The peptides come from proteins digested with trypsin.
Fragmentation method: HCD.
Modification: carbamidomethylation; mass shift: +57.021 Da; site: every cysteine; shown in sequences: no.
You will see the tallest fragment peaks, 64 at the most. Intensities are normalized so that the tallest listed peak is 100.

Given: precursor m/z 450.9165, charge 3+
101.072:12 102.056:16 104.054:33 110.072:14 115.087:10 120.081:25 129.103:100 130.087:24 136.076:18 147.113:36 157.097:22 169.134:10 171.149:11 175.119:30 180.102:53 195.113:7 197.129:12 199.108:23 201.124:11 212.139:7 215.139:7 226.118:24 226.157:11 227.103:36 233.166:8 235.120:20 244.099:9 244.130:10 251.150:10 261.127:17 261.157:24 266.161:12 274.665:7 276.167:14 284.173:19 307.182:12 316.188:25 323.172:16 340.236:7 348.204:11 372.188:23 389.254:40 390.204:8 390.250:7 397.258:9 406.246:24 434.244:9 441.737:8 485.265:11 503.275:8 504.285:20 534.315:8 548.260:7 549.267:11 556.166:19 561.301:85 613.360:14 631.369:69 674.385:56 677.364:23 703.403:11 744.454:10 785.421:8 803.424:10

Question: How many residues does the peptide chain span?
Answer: 12 amino acid residues.

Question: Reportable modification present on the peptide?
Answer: Nope.

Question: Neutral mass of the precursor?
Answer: 1349.728 Da, i.e. (m/z − 1.00728) × 3.

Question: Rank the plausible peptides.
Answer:
- KPPQPELGDLTR (99%)

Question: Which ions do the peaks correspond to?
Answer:
| m/z | ion |
|---|---|
| 175.119 | y1 |
| 276.167 | y2 |
| 389.254 | y3 |
| 504.285 | y4 |
| 561.301 | y5 |
| 674.385 | y6 |
| 803.424 | y7 |
| 226.157 | b2 |
| 274.665 | b5++ |
| 677.364 | b6 |
| 244.130 | y4-NH3++ |
| 785.421 | y7-H2O |
| 441.737 | y8-H2O++ |
| 434.244 | b4-NH3 |
| 323.172 | int. PPQ |
| 549.267 | int. PPQPE |
| 101.072 | immonium Q |
| 102.056 | immonium E |

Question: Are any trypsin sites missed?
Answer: Zero missed sites.

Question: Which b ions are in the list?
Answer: b2, b5 and b6.